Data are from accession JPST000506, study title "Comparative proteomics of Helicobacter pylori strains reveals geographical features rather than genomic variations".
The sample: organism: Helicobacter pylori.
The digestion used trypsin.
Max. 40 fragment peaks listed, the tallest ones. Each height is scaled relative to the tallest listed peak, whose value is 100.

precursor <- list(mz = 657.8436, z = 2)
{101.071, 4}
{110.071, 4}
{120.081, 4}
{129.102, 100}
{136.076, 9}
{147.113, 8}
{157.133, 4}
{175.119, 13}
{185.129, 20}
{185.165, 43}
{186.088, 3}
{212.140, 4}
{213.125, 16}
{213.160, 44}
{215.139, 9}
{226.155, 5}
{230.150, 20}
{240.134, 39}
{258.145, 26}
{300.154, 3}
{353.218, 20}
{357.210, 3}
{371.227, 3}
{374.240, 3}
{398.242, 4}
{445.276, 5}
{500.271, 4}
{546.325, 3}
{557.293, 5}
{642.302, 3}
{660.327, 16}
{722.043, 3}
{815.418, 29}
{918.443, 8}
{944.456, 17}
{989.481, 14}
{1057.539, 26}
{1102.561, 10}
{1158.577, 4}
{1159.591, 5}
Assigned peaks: Imm-H = 110.071 | a1 = 129.102 | Imm-Y = 136.076 | y1 = 175.119 | internal TL = 215.139 | a2 = 230.150 | b2-18 = 240.134 | b2 = 258.145 | internal LEG = 300.154 | b3-18 = 353.218 | b3 = 371.227 | b4 = 500.271 | b5 = 557.293 | y5-17 = 642.302 | y7 = 815.418 | y8 = 944.456 | y9 = 1057.539 | y10 = 1158.577
Top candidate: [Carbamidomethyl]-VTLEGVPSYHR
Assignment confidence: probable, 85%
Lower-ranked matches: anything else - outside chance, 15%
Mods: carbamidomethylation on the N-terminus; Formula: C58H91N17O18; Theoretical neutral mass: 1313.6728 Da; Mass error: -0.1 ppm; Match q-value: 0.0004; Order taken from the database: V6-H10